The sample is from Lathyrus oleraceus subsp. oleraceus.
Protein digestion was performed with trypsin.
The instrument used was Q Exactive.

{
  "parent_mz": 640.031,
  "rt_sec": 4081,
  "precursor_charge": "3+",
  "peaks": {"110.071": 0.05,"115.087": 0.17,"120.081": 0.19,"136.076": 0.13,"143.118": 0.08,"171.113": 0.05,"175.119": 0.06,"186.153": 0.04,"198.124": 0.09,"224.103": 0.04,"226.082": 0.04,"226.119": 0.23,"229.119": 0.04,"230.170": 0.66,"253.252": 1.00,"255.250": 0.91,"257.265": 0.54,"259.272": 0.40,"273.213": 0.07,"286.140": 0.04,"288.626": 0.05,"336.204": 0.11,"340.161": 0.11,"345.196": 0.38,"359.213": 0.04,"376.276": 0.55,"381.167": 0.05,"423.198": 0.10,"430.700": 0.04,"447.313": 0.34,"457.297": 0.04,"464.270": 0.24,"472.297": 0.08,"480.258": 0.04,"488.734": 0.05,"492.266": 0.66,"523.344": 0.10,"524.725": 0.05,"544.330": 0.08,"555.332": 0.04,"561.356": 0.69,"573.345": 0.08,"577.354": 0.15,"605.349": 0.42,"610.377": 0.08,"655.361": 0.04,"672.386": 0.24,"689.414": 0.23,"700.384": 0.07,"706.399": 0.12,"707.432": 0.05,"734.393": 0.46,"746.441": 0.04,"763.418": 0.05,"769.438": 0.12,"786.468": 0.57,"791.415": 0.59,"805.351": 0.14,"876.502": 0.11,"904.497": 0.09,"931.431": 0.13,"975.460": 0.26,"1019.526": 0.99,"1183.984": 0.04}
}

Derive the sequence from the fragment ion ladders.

The precursor at m/z 640.031, charge 3+, has a neutral mass of 1917.071 Da.

Reading the y ions from the C-terminus, with water plus a proton (19.018) as the start:
y1 376.276: +357.258 = K(+229.16)
y2 447.313: +71.037 = A
y3 561.356: +114.043 = N
y4 689.414: +128.058 = Q
y5 786.468: +97.054 = P
Intact peptide (MH+) less the final y ion: 1131.61 = an unread stretch

Series: b; read from: N-terminus; start: a proton (1.007):
b1 345.196: +344.189 = D with the terminal +229.16
b2 492.266: +147.070 = F
b3 605.349: +113.083 = L/I
b4 734.393: +129.044 = E
b5 791.415: +57.022 = G
b6 904.497: +113.082 = L/I
b7 1019.526: +115.029 = D

b 1019.526 plus y 786.468 differs from the neutral mass plus two protons by 113.09 = L/I

Assigned peptide [TMT6plex]-DFIEGLDIPQNAK[TMT6plex], theoretical mass 1917.061 Da. Caveat: nothing in these steps tells L from I.

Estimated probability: 0.99
Fragment ions: 120.08 is imm. F, 143.12 is GL-CO internal, 171.11 is GL internal, 198.12 is PQ-CO internal, 226.12 is PQ internal, 229.12 is LD internal, 230.17 is intact tag, 286.14 is GLD internal, 340.16 is PQN internal, 345.20 is b1, 376.28 is y1, 447.31 is y2, 464.27 is a2, 492.27 is b2, 544.33 is y3-NH3, 555.33 is y8-H2O^2, 561.36 is y3, 577.35 is a3, 605.35 is b3, 672.39 is y4-NH3, 689.41 is y4, 706.40 is a4, 734.39 is b4, 763.42 is a5, 769.44 is y5-NH3, 786.47 is y5, 791.42 is b5, 876.50 is a6, 904.50 is b6, 1019.53 is b7